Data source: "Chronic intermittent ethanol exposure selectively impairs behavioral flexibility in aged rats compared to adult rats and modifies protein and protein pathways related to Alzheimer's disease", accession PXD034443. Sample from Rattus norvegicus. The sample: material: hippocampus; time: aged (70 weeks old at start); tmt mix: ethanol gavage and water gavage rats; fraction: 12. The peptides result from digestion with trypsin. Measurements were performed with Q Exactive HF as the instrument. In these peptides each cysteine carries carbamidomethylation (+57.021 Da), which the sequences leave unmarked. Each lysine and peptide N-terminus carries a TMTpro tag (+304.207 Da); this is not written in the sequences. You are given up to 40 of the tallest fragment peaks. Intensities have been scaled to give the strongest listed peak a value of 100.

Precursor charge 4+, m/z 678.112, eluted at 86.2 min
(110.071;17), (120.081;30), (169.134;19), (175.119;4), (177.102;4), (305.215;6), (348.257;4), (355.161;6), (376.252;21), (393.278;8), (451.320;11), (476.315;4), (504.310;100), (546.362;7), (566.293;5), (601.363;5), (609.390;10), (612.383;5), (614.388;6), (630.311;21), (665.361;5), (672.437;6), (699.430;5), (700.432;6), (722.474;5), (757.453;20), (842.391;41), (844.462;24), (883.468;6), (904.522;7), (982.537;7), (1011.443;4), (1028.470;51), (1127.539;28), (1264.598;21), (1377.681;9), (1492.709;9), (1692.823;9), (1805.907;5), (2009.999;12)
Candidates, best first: {"AQPVGFLTVDLHVWPDFHGNR": "99%"}
Calculated mass: 2708.4148 Da
Bond coverage: 15 of 20
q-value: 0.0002
From protein: FGGY carbohydrate kinase domain-containing protein (Fggy, F1LSP9)
Protein positions: 407-427
Organism: Rattus norvegicus
Explained peaks:
(110.071;17) Imm-H, (120.081;30) Imm-F, (169.134;19) none, (175.119;4) y1, (177.102;4) none, (305.215;6) tag ion, (348.257;4) a1, (355.161;6) none, (376.252;21) b1, (393.278;8) none, (451.320;11) none, (476.315;4) a2, (504.310;100) b2, (546.362;7) none, (566.293;5) none, (601.363;5) b3, (609.390;10) none, (612.383;5) none, (614.388;6) none, (630.311;21) y5, (665.361;5) none, (672.437;6) a4, (699.430;5) none, (700.432;6) b4, (722.474;5) none, (757.453;20) b5, (842.391;41) y7, (844.462;24) none, (883.468;6) none, (904.522;7) b6, (982.537;7) none, (1011.443;4) y8-NH3, (1028.470;51) y8, (1127.539;28) y9, (1264.598;21) y10, (1377.681;9) y11, (1492.709;9) y12, (1692.823;9) y14, (1805.907;5) y15, (2009.999;12) y17